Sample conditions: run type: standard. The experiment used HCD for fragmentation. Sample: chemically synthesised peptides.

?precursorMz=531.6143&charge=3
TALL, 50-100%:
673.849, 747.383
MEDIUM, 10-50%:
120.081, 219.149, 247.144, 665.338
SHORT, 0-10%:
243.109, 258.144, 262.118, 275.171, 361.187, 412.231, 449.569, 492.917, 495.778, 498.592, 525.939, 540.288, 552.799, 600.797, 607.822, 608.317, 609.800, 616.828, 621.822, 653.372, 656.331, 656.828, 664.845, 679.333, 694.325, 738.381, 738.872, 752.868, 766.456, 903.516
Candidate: VFNQNSHLIQHQK, 99%
Calculated monoisotopic mass: 1591.8219 Da
Assignments: y11 2+ at 673.849, y12 2+ at 747.383, a2 at 219.149, y11-NH3 2+ at 665.338, immonium F at 120.081, b2 at 247.144, y12-NH3 2+ at 738.872, y10 2+ at 616.828, y12 3+ at 498.592, y10-NH3 2+ at 608.317, y9 2+ at 552.799, y11-H2O 2+ at 664.845, prec-NH3 3+ at 525.939, y5 at 653.372, y4 at 540.288, y10-H2O 2+ at 607.822, y2 at 275.171, y3 at 412.231, y6 at 766.456, y12-H2O 2+ at 738.381, y8 2+ at 495.778, int NQ at 243.109, y2-NH3 at 258.144, int FN at 262.118, y11 3+ at 449.569, b3 at 361.187, y7 at 903.516